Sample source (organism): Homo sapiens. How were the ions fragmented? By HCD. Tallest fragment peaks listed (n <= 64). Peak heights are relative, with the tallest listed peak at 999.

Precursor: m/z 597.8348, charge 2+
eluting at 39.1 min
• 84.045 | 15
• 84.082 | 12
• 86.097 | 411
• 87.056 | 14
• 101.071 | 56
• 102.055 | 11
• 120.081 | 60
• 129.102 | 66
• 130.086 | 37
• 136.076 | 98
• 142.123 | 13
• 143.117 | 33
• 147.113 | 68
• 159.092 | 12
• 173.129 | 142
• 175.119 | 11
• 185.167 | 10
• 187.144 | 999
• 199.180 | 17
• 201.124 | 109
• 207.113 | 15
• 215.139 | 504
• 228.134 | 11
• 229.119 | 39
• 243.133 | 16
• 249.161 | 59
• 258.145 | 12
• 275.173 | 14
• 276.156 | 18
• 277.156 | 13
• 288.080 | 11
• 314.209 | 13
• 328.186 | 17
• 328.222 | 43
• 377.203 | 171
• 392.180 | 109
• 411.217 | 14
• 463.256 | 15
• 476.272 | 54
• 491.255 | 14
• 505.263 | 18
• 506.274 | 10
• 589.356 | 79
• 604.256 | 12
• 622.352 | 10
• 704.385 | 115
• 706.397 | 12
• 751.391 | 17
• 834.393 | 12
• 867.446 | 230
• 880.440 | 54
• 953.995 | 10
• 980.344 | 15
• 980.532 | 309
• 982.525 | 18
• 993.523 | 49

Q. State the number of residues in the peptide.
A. Its length is 10 residues.

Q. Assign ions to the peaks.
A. y1 147.113; y2 276.156; y3 377.203; y4 476.272; y5 589.356; y6 704.385; y7 867.446; y8 980.532; b2 215.139; b3 328.222; y1-H2O 129.102; y1-NH3 130.086; y2-H2O 258.145; a2 187.144; int VT-CO 173.129; int VT 201.124; int DL 229.119; int LY-CO 249.161; int LY 277.156; int LVT 314.209; int DLV 328.186; int LYD 392.180; int LLYD 505.263; immonium E-H2O 84.045; immonium K-NH3 84.082; immonium L/I 86.097; immonium E 102.055; immonium Y 136.076

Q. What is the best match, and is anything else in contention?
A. TLLYDLVTEK - 0.99

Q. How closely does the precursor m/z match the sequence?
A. Calculated m/z 597.8345 implies an error of +0.6 ppm.

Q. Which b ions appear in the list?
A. b2 and b3.

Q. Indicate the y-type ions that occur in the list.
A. y1, y2, y3, y4, y5, y6, y7 and y8.

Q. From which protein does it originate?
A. Nucleotide exchange factor SIL1 (SIL1, Q9H173), residues 334 to 343.